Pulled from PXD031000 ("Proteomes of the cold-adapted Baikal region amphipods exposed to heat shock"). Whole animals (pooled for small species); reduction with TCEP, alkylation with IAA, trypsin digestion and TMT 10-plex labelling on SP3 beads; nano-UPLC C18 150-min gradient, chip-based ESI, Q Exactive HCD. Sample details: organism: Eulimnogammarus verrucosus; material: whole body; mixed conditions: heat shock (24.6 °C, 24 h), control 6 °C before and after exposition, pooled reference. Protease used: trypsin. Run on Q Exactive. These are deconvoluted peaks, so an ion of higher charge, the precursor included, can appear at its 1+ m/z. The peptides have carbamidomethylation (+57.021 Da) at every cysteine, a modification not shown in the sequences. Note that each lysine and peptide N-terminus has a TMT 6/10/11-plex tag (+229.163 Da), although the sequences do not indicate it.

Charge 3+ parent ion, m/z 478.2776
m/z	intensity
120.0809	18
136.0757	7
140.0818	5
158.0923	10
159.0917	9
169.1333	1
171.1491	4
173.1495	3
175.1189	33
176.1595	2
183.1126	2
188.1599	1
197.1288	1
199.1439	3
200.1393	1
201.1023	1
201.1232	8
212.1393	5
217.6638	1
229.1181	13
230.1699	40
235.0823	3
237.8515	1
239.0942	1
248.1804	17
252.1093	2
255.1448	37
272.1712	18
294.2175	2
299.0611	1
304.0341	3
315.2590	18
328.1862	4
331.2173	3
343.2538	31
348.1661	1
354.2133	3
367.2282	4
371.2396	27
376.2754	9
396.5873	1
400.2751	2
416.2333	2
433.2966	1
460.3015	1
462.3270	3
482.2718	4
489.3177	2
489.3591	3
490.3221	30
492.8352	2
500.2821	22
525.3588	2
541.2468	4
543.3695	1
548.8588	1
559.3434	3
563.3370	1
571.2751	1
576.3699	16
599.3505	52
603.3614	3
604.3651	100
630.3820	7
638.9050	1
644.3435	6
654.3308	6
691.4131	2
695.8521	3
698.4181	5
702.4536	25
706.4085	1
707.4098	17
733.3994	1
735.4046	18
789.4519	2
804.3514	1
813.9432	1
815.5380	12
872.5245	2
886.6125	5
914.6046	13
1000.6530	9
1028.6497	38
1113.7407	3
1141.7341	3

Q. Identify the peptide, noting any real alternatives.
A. IFNMVVEVPR [99%]

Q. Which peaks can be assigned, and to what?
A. 120.0809 = immonium F, 158.0923 = y1-NH3, 169.1333 = int VP-CO, 171.1491 = int VV-CO, 175.1189 = y1, 197.1288 = int VP, 199.1439 = int VV, 201.1232 = int VE-CO, 229.1181 = int VE, 230.1699 = whole tag, 255.1448 = y2-NH3, 272.1712 = y2, 315.2590 = a1, 328.1862 = int VVE, 343.2538 = b1, 354.2133 = y3-NH3, 371.2396 = y3, 462.3270 = a2, 482.2718 = y4-H2O, 490.3221 = b2, 500.2821 = y4, 576.3699 = a3, 599.3505 = y5, 604.3651 = b3, 698.4181 = y6, 707.4098 = a4, 735.4046 = b4

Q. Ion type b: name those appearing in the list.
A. b1, b2, b3 and b4.

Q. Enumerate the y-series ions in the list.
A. y1, y2, y3, y4, y5 and y6.